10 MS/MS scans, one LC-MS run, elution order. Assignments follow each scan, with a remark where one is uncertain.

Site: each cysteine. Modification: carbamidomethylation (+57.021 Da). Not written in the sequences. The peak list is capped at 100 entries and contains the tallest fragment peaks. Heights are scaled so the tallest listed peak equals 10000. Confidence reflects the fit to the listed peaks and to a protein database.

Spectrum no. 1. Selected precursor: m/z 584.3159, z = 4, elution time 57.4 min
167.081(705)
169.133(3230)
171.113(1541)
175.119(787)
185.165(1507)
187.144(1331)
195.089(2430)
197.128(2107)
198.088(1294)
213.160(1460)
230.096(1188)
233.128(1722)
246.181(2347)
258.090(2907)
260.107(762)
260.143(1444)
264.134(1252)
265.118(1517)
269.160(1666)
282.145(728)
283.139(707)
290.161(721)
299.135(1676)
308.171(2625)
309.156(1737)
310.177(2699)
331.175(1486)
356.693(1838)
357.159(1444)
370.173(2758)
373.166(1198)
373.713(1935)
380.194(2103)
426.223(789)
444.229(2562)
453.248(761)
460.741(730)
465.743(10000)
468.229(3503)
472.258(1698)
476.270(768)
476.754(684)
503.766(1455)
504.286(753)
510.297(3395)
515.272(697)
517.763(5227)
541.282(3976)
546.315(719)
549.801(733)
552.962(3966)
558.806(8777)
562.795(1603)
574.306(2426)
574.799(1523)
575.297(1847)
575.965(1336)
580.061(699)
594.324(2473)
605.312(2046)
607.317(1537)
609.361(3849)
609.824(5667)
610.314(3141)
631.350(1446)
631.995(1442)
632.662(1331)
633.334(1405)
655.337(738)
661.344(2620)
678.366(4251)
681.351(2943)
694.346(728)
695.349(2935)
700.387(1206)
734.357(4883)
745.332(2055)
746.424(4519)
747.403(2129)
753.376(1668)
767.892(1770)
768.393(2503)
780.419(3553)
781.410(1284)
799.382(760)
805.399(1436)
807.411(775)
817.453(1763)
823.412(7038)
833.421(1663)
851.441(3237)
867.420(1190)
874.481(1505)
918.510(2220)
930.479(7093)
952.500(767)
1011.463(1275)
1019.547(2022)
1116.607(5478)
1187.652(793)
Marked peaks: y2 (310.177), y4 (510.297), y5 (609.361), y6 (746.424), y6++ (373.713), y7 (817.453), y8 (918.510), y9 (1019.547), y10 (1116.607), y10++ (558.806), y11 (1187.652), y11++ (594.324), y13++ (700.387), y14++ (780.419), y15+++ (552.962), b2 (195.089), b3 (308.171), b6 (678.366), b8++ (468.229), b9++ (517.763), b10++ (574.306), b11++ (609.824), b16+++ (575.965), y10-H2O++ (549.801), b3-H2O (290.161), b5-H2O (546.315), b6-NH3 (661.344), b6-NH3++ (331.175), precursor-NH3++++ (580.061), internal PCV (357.159), internal CVLA (444.229), internal PCVLA (541.282), internal PTTAHV (607.317)
Sequence: HGLKQNPCVLAPTTAHVSLYK [confident]
Bond coverage: 15 of 20; Observed mass: 2333.234 Da

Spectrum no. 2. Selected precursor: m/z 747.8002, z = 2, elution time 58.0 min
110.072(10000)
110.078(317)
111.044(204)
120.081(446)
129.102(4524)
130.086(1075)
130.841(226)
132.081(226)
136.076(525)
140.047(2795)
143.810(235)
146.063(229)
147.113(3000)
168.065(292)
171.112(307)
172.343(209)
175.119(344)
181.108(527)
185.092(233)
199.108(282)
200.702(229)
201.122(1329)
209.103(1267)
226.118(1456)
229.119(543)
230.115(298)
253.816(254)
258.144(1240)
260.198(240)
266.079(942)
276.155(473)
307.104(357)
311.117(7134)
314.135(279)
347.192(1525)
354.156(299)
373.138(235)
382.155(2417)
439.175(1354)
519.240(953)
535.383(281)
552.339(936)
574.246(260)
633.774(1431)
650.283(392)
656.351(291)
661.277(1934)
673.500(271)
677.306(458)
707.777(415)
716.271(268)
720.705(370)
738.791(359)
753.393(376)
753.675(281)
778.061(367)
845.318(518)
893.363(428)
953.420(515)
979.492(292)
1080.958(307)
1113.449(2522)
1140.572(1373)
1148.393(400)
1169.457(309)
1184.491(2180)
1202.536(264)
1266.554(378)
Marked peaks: y1 (147.113), y2 (276.155), y3 (347.192), y5 (519.240), y6 (650.283), y8 (893.363), y10 (1113.449), y11 (1184.491), y12++ (661.277), b2 (311.117), b3 (382.155), b4 (439.175), b6 (716.271), b7 (845.318), y1-H2O (129.102), y1-NH3 (130.086), y2-H2O (258.144), a1 (146.063), a3 (354.156), precursor-H2O++ (738.791), internal HA-CO (181.108), internal HA (209.103), immonium H (110.072), immonium Y (136.076)
Sequence: (ac)-MHAGYNEMGDAEK [confident]
Bond coverage: 11 of 12; Observed mass: 1493.586 Da

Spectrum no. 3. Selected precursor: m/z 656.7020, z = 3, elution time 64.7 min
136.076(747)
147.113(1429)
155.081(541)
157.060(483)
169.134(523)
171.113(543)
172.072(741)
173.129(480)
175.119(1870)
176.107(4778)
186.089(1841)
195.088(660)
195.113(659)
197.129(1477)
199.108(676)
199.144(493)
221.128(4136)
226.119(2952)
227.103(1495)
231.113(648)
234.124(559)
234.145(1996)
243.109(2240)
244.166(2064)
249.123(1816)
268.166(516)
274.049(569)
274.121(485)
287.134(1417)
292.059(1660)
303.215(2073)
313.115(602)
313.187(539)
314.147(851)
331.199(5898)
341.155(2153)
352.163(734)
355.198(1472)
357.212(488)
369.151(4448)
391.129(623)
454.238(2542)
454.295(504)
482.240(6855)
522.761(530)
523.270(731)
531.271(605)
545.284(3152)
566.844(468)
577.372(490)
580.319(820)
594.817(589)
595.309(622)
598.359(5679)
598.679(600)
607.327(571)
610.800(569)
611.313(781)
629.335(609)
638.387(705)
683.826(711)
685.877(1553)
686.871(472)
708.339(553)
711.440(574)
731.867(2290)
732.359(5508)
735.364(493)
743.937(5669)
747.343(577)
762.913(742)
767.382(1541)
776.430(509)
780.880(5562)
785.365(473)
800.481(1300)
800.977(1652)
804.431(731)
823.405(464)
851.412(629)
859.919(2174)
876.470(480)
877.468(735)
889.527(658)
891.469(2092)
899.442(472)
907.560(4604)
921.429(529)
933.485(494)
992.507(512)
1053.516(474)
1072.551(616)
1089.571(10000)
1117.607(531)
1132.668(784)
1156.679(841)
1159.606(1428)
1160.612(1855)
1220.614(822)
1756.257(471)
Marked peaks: y1 (147.113), y2 (234.145), y3 (331.199), y6 (598.359), y7 (711.440), y9 (907.560), y11 (1132.668), y11++ (566.844), y14++ (743.937), y15++ (800.481), y17+++ (598.679), b4 (369.151), b5 (482.240), b7 (708.339), b9 (933.485), b10++ (531.271), b12++ (629.335), b13++ (685.877), b15++ (762.913), y3-H2O (313.187), b2-H2O (157.060), b10-NH3++ (522.761), a4 (341.155), internal IPG (268.166), internal PEK (355.198), internal PVIPGL (577.372), y15++ 13C (800.977)
Sequence: SSGHLPEKPQPVIPGLPSK [confident]
Bond coverage: 13 of 18; Observed mass: 1967.084 Da

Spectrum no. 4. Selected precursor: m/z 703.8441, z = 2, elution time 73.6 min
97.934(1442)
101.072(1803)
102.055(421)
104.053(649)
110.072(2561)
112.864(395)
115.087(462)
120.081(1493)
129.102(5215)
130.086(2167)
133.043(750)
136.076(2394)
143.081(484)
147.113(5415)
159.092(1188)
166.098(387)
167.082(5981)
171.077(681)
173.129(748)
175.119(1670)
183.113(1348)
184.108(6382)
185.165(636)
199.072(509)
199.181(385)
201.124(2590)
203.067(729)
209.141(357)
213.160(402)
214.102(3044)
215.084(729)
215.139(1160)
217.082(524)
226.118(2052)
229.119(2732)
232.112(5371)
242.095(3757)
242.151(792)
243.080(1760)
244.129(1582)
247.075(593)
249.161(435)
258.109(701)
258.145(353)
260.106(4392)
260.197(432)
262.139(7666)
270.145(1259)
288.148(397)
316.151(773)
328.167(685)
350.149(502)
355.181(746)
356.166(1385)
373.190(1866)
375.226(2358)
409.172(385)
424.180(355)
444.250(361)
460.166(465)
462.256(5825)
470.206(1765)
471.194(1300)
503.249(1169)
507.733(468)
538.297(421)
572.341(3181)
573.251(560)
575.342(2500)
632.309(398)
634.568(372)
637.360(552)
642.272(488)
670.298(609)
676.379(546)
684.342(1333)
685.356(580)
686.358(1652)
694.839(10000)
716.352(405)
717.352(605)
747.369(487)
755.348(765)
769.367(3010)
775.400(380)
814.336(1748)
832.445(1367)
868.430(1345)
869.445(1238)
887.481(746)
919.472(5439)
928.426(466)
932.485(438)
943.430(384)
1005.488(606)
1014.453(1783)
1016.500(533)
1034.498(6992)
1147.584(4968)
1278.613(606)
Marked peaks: y1 (147.113), y2 (262.139), y3 (375.226), y4 (462.256), y5 (575.342), y7 (832.445), y8 (919.472), y9 (1034.498), y10 (1147.584), y11 (1278.613), b2 (260.106), b3 (373.190), y1-H2O (129.102), y1-NH3 (130.086), y2-H2O (244.129), y4-H2O (444.250), y9-H2O (1016.500), b2-H2O (242.095), b2-NH3 (243.080), b3-H2O (355.181), b3-NH3 (356.166), b4-H2O (470.206), b4-NH3 (471.194), b7-H2O (814.336), b9-H2O (1014.453), a1 (101.072), a2 (232.112), precursor-H2O++ (694.839), internal LS-CO (173.129), internal LS-H2O (183.113), internal SE-H2O (199.072), internal LS (201.124), internal DS (203.067), internal SE (217.082), internal ID (229.119), internal QL (242.151), internal EQ (258.109), internal IDS (316.151), internal DSEQ (460.166), immonium E (102.055), immonium M (104.053)
Sequence: QMIDSEQLSIDK [confident]
Bond coverage: 10 of 11; Observed mass: 1405.674 Da

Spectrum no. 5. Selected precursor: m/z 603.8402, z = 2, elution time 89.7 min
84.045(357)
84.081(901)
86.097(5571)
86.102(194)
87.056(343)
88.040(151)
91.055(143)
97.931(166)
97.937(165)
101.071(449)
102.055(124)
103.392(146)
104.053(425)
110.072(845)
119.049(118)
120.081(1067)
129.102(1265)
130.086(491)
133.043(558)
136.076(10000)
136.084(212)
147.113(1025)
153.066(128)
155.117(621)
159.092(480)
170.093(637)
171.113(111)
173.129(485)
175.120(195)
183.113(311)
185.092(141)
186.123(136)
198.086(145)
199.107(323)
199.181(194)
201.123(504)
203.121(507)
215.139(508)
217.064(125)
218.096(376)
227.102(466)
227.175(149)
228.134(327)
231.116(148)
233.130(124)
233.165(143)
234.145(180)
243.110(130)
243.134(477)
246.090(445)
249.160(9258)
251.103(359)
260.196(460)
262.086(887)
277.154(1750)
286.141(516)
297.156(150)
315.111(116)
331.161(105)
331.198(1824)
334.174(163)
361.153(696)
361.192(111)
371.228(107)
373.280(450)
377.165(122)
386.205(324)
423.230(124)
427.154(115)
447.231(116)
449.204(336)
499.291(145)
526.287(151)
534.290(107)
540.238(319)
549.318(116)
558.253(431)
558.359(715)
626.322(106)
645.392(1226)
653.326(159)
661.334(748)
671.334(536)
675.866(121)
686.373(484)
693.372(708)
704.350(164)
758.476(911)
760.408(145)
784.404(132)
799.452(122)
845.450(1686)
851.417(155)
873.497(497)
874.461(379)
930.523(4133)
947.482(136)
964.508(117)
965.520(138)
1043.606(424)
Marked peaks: y1 (147.113), y2 (260.196), y3 (373.280), y6 (558.359), y7 (645.392), y8 (758.476), y9 (873.497), y10 (930.523), y11 (1043.606), b2 (277.154), b3 (334.174), b4 (449.204), b10 (947.482), y1-H2O (129.102), y1-NH3 (130.086), y8-NH3++ (371.228), a2 (249.160), internal LG (171.113), internal LS-CO (173.129), internal LS-H2O (183.113), internal IL-CO (199.181), internal LS (201.123), internal IL (227.175), internal LGD (286.141), immonium K-NH3 (84.081), immonium L/I (86.097), immonium D (88.040), immonium Y (136.076)
Sequence: YLGDLSGGAILK [confident]
Bond coverage: 9 of 11; Observed mass: 1205.666 Da

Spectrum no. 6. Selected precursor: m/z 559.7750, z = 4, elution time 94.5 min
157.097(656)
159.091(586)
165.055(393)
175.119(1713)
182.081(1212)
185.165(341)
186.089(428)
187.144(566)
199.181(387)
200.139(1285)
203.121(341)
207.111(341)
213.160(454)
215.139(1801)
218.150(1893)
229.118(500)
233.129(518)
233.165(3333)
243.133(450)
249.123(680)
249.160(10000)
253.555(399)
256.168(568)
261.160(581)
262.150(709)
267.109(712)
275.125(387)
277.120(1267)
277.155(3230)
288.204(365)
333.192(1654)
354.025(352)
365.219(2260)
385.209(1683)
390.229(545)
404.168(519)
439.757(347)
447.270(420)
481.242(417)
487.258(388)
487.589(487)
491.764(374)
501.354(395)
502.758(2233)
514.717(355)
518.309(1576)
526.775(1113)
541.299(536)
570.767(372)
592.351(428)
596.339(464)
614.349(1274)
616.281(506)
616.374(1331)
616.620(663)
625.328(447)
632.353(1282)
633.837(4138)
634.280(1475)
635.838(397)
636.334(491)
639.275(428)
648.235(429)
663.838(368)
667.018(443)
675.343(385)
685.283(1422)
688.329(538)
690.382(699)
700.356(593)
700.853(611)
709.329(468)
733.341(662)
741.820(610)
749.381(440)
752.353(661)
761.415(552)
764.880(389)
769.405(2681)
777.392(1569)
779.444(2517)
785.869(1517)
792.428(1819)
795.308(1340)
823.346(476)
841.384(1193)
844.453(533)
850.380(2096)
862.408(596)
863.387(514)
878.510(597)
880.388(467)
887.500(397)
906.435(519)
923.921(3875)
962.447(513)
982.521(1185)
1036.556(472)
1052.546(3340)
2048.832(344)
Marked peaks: y2 (218.150), y3 (365.219), y5 (592.351), y7 (792.428), y9 (1052.546), y9++ (526.775), y11++ (663.838), y13++ (785.869), y14++ (850.380), y15++ (923.921), y15+++ (616.281), b2 (277.155), y2-H2O (200.139), y14-H2O++ (841.384), a2 (249.160), internal EHH (404.168), internal PYAENI (688.329), y15+++ 13C (616.620)
Sequence: LYLFEDEHHPYAENIFAK [confident]
Bond coverage: 10 of 17; Observed mass: 2235.071 Da

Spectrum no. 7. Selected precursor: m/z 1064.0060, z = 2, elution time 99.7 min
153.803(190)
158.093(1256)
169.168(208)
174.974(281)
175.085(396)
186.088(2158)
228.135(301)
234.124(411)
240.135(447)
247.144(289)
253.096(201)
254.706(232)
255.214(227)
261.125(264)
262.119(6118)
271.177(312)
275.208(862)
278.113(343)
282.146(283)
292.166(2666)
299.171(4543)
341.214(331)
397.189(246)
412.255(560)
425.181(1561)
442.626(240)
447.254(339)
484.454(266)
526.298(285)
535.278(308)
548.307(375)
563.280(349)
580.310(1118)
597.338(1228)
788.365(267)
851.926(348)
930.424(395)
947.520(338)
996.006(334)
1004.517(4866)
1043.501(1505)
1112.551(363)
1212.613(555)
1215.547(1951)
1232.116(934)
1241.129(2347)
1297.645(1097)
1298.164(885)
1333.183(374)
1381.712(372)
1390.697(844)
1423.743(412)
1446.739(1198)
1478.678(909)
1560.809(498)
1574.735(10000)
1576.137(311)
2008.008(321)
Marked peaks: y7 (930.424), y8 (1043.501), y10 (1215.547), y13 (1574.735), y14++ (851.926), b2 (262.119), b3 (425.181), y1-NH3 (158.093), a2 (234.124), a3 (397.189)
Sequence: FNYKPYVGDIYSCTLMR [fairly confident]
Bond coverage: 6 of 16; Observed mass: 2125.997 Da

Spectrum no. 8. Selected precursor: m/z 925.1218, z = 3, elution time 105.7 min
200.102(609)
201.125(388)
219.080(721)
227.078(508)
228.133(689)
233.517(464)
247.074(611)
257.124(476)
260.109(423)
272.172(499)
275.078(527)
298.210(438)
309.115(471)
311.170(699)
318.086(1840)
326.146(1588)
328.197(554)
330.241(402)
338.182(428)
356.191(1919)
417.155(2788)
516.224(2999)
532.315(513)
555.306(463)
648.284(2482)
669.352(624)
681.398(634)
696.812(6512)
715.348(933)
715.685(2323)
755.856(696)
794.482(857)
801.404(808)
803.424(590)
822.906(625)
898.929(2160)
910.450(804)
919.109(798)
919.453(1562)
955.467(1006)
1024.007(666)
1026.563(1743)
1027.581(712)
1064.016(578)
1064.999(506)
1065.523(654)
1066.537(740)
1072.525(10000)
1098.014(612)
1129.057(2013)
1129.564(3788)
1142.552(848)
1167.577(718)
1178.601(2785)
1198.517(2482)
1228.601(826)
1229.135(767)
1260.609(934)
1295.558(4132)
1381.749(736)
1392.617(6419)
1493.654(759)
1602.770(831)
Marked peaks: y9 (1198.517), y10 (1295.558), y10++ (648.284), y11 (1392.617), y11++ (696.812), y12 (1493.654), b2 (200.102), b3 (257.124), b4 (356.191), b13 (1381.749), b4-H2O (338.182), a4 (328.197), precursor-H2O+++ (919.109), precursor-NH3+++ (919.453), internal AGV (228.133)
Sequence: QAGVPDKNIILMTPPPICEEMYEK [fairly confident]
Bond coverage: 7 of 23; Observed mass: 2772.344 Da

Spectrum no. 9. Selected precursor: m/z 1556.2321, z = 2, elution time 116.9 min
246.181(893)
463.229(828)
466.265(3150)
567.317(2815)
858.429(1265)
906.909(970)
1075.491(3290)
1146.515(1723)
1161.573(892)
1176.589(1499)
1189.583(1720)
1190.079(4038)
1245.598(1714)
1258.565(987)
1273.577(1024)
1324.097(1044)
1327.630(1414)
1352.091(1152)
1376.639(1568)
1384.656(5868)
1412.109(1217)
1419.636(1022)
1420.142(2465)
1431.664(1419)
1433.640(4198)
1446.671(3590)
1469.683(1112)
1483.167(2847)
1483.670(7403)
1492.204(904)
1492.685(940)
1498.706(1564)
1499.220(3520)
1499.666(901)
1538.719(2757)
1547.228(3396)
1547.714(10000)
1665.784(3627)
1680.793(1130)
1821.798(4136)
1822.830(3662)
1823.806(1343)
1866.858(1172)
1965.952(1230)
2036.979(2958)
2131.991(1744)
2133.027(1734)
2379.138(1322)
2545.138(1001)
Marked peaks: y2 (246.181), y4 (466.265), y5 (567.317), y7 (858.429), y9 (1075.491), y10 (1146.515), y11 (1245.598), y12 (1431.664), y14 (1665.784), y17 (2131.991), y19++ (1189.583), y21++ (1327.630), y22++ (1384.656), y24++ (1498.706), b11 (1446.671), b13 (1680.793), b14 (1866.858), b15 (1965.952), b16 (2036.979), b20 (2545.138), b22++ (1352.091), b23++ (1433.640), b24++ (1483.167), precursor-H2O++ (1547.228), precursor-NH3++ (1547.714), y19++ 13C (1190.079), b24++ 13C (1483.670), y24++ 13C (1499.220)
Sequence: DIDNFEFVYFRPHWVAGCYQTGYVK [confident]
Bond coverage: 16 of 24; Observed mass: 3110.450 Da

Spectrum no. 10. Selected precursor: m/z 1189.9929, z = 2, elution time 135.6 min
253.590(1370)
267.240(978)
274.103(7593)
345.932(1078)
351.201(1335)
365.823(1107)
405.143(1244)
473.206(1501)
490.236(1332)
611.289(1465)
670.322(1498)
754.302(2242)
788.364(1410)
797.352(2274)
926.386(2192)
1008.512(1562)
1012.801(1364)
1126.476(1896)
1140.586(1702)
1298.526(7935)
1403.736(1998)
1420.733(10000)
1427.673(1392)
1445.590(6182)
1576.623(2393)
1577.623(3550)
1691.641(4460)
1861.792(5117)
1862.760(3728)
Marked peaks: y12 (1691.641), y14 (1861.792), b12 (1427.673), b6-H2O (670.322)
Sequence: QQFNAVISNYVYCCCHCR [tentative]
Observed mass: 2377.971 Da

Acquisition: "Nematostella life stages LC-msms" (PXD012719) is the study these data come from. The specimen is from Nematostella vectensis. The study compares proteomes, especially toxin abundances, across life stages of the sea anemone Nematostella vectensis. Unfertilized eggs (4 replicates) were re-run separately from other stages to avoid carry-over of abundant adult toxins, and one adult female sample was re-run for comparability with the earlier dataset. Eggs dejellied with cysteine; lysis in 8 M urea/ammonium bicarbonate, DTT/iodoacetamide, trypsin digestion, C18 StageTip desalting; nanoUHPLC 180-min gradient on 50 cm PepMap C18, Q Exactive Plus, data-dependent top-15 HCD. Digestion protease: trypsin. Note that fragmentation was by HCD.